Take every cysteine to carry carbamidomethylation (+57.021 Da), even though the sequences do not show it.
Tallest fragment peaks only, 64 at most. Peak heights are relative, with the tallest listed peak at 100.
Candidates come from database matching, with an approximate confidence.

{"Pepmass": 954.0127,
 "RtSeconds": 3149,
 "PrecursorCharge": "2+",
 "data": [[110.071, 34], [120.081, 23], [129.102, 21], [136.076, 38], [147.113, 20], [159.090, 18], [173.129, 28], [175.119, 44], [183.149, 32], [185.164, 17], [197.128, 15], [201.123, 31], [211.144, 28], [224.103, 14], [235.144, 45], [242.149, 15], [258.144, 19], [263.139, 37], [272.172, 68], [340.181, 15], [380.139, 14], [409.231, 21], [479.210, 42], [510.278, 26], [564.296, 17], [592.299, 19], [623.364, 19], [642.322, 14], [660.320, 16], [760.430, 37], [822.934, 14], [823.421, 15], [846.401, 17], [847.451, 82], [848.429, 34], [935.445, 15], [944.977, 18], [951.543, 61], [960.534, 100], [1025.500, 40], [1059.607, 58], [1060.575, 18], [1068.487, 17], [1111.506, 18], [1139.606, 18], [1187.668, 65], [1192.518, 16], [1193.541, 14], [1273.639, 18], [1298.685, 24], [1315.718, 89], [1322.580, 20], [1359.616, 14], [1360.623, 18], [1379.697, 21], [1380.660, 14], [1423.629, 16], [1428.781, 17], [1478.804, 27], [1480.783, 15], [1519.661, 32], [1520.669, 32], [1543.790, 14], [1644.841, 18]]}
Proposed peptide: VYTDIQQVLSHLTHPR (firm)
Mods: none
Calculated mass: 1906.0061 Da
Intensity explained: 56%
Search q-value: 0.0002
Protein match: Tubulin tyrosine ligase like 12 (TTLL12, Q08E58)
Residues: 318-333
Species: Bos taurus
Neutral mass: 1906.011 Da
Order not shown by the fragments: V1-Y2, T3-D4
Identified fragments:
y8	960.534
y11	1315.718
y7	847.451
y2	272.172
y10	1187.668
y9	1059.607
a2	235.144
y1	175.119
b4	479.210
imm(Y)	136.076
y6	760.430
b2	263.139
b7	848.429
imm(H)	110.071
internal LS	201.123
internal LS-CO	173.129
y4	510.278
y11-NH3	1298.685
y3	409.231
y5	623.364
b5	592.299
b9	1060.575
b13-H2O	1480.783
internal IQ	242.149
y14 2+	822.934

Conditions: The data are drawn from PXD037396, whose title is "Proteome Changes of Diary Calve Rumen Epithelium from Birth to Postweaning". The sample was prepared from Bos taurus. The sample: strain: Holstein; material: rumen epithelium. Peptides were produced with trypsin as the protease. The spectra come from Q Exactive HF, and fragmentation was by HCD.